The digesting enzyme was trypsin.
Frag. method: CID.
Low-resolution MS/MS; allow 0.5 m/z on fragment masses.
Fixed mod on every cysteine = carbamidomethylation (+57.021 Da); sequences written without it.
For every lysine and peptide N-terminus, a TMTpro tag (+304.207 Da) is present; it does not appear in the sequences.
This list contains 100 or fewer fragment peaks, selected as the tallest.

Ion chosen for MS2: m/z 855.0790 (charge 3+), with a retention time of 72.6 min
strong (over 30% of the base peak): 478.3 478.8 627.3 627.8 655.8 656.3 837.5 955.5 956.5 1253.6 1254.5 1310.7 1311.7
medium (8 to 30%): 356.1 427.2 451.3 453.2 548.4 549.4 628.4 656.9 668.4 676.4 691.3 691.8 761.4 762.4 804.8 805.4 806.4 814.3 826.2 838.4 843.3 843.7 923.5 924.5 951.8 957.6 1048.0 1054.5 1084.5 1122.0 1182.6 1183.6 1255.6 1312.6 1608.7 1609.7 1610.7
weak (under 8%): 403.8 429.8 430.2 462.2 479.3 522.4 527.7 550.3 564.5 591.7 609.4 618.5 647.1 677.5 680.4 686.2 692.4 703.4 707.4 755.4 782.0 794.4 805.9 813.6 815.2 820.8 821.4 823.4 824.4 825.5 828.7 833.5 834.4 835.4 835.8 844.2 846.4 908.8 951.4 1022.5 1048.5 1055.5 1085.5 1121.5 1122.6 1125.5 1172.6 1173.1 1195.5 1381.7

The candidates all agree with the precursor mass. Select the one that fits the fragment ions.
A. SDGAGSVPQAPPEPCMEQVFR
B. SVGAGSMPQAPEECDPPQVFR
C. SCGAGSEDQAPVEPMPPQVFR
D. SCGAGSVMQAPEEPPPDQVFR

D - SCGAGSVMQAPEEPPPDQVFR. The number of matched b and y ions is 6 for A, 5 for B, 7 for C and 20 for D.

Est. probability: 99%
Peak labels:
549.4	y4
761.4	y6 +PD
429.8	y7^2 +P
955.5	y8 +P
478.3	y8^2
1084.5	y9 +E
1310.7	y11 +PE
655.8	y11^2
1381.7	y12 +A
691.8	y12^2
755.4	y13^2 +Q
820.8	y14^2 +M
609.4	b3 +SCG
680.4	b4 +A
923.5	b7 +GSV
1054.5	b8 +M
1182.6	b9 +Q
1253.6	b10 +A
627.3	b10^2
1608.7	b13 +PEE
805.4	b13^2
1122.0	b19^2
618.5	b10-H2O^2
550.3	y4 13C
924.5	b7 13C
956.5	y8 13C
1055.5	b8 13C
1085.5	y9 13C
1183.6	b9 13C
1254.5	b10 13C
1311.7	y11 13C
1609.7	b13 13C